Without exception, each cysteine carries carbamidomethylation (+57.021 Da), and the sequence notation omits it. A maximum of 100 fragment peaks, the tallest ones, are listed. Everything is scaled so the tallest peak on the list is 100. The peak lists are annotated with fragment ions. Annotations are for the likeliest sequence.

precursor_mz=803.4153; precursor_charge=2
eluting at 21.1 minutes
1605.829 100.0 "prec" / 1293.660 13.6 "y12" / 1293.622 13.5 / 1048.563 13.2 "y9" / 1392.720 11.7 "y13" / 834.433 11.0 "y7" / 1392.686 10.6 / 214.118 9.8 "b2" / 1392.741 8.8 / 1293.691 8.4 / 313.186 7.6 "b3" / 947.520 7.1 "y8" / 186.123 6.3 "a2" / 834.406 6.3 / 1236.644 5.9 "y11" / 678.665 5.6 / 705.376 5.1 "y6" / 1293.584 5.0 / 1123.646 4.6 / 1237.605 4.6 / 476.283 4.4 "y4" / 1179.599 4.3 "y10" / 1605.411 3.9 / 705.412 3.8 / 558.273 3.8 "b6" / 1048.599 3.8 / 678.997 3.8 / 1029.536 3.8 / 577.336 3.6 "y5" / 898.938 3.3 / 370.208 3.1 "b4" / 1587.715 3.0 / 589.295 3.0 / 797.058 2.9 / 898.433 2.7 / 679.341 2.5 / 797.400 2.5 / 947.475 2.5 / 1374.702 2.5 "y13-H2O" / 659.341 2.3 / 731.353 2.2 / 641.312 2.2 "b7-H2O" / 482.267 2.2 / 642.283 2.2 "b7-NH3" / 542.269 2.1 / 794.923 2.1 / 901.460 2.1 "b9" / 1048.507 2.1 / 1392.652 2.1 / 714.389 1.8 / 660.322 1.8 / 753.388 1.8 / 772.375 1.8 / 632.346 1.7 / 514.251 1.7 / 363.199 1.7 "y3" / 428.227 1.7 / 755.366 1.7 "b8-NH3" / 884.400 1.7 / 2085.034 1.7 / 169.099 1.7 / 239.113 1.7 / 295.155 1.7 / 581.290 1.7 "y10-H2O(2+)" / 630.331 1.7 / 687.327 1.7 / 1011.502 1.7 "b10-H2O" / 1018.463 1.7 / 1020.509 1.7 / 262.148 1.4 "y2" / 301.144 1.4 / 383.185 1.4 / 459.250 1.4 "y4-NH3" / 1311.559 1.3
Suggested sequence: NVVGGMTLEQTLTSR
Confidence in the match: almost certain
Competing matches: -
Molecular formula: C66H116N20O24S
Mass error: -2.0 ppm
Explained intensity: 60%
Bond coverage: 12 of 14
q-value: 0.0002
Measured neutral mass: 1604.816 Da

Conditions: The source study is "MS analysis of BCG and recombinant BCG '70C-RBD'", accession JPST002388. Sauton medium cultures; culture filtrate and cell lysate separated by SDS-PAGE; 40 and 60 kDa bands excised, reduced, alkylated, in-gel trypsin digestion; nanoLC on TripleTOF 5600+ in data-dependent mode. The protease used was trypsin. Tandem mass spectra were obtained on TripleTOF 5600.